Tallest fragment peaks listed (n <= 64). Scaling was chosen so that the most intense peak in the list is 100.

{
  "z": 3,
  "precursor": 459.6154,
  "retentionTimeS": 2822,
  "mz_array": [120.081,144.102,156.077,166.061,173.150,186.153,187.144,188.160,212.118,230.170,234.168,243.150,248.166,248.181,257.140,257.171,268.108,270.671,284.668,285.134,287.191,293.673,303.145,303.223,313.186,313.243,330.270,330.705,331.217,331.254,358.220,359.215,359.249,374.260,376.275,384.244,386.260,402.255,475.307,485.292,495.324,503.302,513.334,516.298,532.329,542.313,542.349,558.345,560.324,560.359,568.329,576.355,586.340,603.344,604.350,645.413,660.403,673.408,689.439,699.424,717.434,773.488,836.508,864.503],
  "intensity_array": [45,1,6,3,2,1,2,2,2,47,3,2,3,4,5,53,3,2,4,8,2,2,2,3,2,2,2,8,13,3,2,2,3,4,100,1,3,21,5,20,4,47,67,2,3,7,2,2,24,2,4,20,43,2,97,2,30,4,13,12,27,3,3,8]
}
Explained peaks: 376.28 = y1 | 513.33 = y2 | 257.17 = y2 2+ | 660.40 = y3 | 330.71 = y3 2+ | 773.49 = y4 | 331.22 = b1 | 402.26 = b2 | 503.30 = b3 | 604.35 = b4 | 717.43 = b5 | 864.50 = b6 | 359.25 = y1-NH3 | 495.32 = y2-H2O | 384.24 = b2-H2O | 485.29 = b3-H2O | 586.34 = b4-H2O | 699.42 = b5-H2O | 303.22 = a1 | 374.26 = a2 | 475.31 = a3 | 576.36 = a4 | 689.44 = a5 | 836.51 = a6 | 257.14 = int. FH-CO | 285.13 = int. FH | 120.08 = F immonium | 230.17 = tag ion
Sequence: (tmt)-TATTIFHK(tmt)
Estimated confidence: 99%
Not ruled out: none
Monoisotopic mass: 1375.8229 Da
Mass error: +1.0 ppm
Share of listed intensity explained: 86%
Bonds covered: 7 of 7
Measured neutral mass: 1375.824 Da

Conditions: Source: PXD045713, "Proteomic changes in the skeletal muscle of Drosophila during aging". Biological source: Drosophila melanogaster. Conditions of this sample: run type: fraction series; strain: w1118; material: thorax (skeletal muscle), male; mixed conditions: age 1 week and 8 weeks; fraction: 7. Proteolysis: trypsin. Measured on Orbitrap Fusion (HCD).